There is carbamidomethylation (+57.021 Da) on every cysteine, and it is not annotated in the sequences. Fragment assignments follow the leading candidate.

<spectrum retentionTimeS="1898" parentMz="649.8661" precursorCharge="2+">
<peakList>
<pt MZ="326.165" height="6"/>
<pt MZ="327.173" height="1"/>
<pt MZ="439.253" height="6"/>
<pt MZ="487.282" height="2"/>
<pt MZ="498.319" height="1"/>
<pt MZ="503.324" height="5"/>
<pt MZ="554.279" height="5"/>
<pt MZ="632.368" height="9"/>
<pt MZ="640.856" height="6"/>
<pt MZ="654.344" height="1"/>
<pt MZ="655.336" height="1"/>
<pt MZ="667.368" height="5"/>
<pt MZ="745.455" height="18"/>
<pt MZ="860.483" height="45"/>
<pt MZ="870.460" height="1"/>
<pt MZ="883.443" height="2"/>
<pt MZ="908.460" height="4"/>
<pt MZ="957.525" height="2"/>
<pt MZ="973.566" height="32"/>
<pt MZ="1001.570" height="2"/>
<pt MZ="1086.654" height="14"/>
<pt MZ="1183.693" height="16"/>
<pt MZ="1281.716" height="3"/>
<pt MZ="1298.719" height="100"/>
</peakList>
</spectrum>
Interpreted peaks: 503.324 [y4]; 632.368 [y5]; 745.455 [y6]; 860.483 [y7]; 973.566 [y8]; 487.282 [y8++]; 1086.654 [y9]; 1183.693 [y10]; 326.165 [b3]; 439.253 [b4]; 554.279 [b5]; 667.368 [b6]; 883.443 [b8]; 640.856 [p-H2O++]; 1298.719 [p]
First choice: DPLLDLESLKR (confidence 99%)
Chemical formula: C57H99N15O19; Calculated mass: 1297.7242 Da; Bond coverage: 8 of 10; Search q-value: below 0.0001; Protein: 1,3-beta-glucanosyltransferase (PDIGIT_LOCUS2756, A0A9W4U6I7); Residues: 54-64; Protein's organism: Periconia digitata; Order not fixed by the main ion series: L9-R11

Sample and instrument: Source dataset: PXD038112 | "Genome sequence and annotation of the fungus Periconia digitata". The sample was taken from Periconia digitata. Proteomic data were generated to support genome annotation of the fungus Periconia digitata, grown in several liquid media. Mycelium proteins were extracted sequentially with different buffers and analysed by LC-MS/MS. Recorded for this sample: strain: Y3 (CNCM I-4278); material: mycelium. Proteolysis was carried out with trypsin. Tandem mass spectra were obtained on timsTOF Pro.